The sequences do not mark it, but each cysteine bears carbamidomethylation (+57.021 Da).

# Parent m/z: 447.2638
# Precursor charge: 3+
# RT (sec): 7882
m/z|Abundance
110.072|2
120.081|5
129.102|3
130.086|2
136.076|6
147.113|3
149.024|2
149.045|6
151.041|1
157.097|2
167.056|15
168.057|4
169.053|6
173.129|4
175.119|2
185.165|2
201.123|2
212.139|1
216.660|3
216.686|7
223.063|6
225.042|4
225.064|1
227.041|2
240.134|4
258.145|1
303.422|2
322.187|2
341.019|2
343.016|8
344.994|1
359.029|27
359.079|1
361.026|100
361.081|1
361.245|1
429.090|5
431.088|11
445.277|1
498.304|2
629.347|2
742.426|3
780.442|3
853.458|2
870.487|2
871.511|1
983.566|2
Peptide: VGTVLQLMHTLK (90%)
PTMs: none
Elemental formula: C60H106N16O16S
Calculated monoisotopic mass: 1338.7693 Da
Source protein: Neurobeachin (NBEA, Q8NFP9)
Residues: 637-648
Order not fixed by the main ion series: V1-G2, T10-L11
Fragment annotation: 110.072 imm(H), 129.102 a2, 130.086 y1-NH3, 147.113 y1, 157.097 b2, 240.134 b3-H2O, 258.145 b3, 361.245 y3, 498.304 y4, 629.347 y5, 742.426 y6, 853.458 y7-NH3, 870.487 y7, 983.566 y8

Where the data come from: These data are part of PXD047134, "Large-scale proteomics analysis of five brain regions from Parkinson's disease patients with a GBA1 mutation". Material from Homo sapiens was analysed. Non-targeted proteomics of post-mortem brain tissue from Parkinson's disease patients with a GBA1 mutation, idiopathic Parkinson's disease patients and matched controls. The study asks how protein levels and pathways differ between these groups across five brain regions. Sample conditions: material: brain tissue; clinical group: idiopathic Parkinson's disease. Digestion was done with trypsin. The spectra come from Q Exactive HF, and fragmentation was by HCD.